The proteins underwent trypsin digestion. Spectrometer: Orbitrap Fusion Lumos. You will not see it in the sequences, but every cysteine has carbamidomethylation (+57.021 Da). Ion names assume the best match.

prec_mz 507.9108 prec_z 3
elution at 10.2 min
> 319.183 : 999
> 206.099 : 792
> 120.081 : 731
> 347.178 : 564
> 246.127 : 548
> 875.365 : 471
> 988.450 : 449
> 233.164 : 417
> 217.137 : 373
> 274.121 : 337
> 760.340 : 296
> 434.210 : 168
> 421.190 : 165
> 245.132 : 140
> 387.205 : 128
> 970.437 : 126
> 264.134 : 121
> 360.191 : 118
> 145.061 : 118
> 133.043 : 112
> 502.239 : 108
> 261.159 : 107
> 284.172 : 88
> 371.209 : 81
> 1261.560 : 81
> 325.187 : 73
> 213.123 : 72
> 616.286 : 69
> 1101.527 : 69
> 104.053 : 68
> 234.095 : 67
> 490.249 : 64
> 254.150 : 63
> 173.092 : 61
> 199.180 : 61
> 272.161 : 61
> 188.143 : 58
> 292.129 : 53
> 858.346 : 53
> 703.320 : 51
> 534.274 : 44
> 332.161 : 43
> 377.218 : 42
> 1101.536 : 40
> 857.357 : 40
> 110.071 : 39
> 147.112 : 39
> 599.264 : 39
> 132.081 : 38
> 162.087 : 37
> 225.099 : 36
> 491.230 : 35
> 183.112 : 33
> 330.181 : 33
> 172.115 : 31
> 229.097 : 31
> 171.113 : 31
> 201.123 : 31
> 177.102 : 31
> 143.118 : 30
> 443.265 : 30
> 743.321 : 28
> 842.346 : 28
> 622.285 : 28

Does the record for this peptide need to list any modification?
Negative.

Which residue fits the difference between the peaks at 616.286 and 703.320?
The difference is 87.034, which corresponds to serine (S), residue mass 87.032.

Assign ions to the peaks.
147.112 y1 +K | 284.172 y2 +H | 502.239 y4 +MS | 616.286 y5 +N | 703.320 y6 +S | 760.340 y7 +G | 875.365 y8 +D | 988.450 y9 +L | 1101.536 y10 +L | 1261.560 y11 +C | 261.159 b2 +FL | 421.190 b3 +C | 534.274 b4 +L | 177.102 y3-H2O^2+ | 599.264 y5-NH3 | 743.321 y7-NH3 | 857.357 y8-H2O | 858.346 y8-NH3 | 970.437 y9-H2O | 622.285 y11-H2O^2+ | 233.164 a2 | 387.205 int(LCL) | 104.053 Imm-M | 110.071 Imm-H | 120.081 Imm-F | 133.043 Imm-C(cam)

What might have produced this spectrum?
FLCLLDGSNMSHK (confident, 99%)